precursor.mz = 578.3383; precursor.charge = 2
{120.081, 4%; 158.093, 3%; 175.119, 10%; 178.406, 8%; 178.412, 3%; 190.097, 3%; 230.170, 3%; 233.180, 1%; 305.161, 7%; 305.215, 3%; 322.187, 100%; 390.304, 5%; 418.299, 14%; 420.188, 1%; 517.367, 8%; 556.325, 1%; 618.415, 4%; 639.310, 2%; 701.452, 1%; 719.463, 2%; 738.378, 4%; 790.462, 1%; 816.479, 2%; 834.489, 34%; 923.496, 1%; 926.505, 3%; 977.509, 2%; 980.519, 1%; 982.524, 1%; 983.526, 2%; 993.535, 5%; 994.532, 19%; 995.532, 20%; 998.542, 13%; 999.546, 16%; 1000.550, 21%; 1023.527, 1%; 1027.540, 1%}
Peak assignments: 175.119: y1 +R, 322.187: y2 +F, 639.310: y5 +TTD, 738.378: y6 +V, 418.299: b1 +[TMTpro]-I, 517.367: b2 +V, 618.415: b3 +T, 719.463: b4 +T, 834.489: b5 +D, 158.093: y1-NH3, 305.161: y2-NH3, 420.188: y3-NH3, 701.452: b4-H2O, 816.479: b5-H2O, 390.304: a1, 120.081: imm(F), 305.215: whole tag
Putative IDs:
1) [TMTpro]-IVTTDFR (confidence 0.99)
Calculated monoisotopic mass: 1154.6620 Da; Precursor error: +0.0 ppm; Backbone bonds with an ion: 6 of 6; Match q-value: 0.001; Protein: Lysosomal Pro-X carboxypeptidase (PRCP, P42785); Precursor neutral mass: 1154.662 Da; Stretches of unproven order: none

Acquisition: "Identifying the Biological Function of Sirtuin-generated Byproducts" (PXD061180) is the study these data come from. The sample was prepared from Homo sapiens. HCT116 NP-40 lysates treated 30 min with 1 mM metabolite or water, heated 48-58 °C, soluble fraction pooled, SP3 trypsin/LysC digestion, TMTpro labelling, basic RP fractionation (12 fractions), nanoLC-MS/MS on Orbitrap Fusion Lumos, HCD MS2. Experimental condition: strain: HCT116; material: cell lysate; extract: soluble fraction after 48-58 °C heat gradient; multiplexed treatments: water control, O-acetyl-ADP-ribose, ADP-ribose, nicotinamide, NAD, AMP (1 mM each). Enzymatic digestion was performed using trypsin. Fragmentation: HCD; instrument: Orbitrap Fusion Lumos.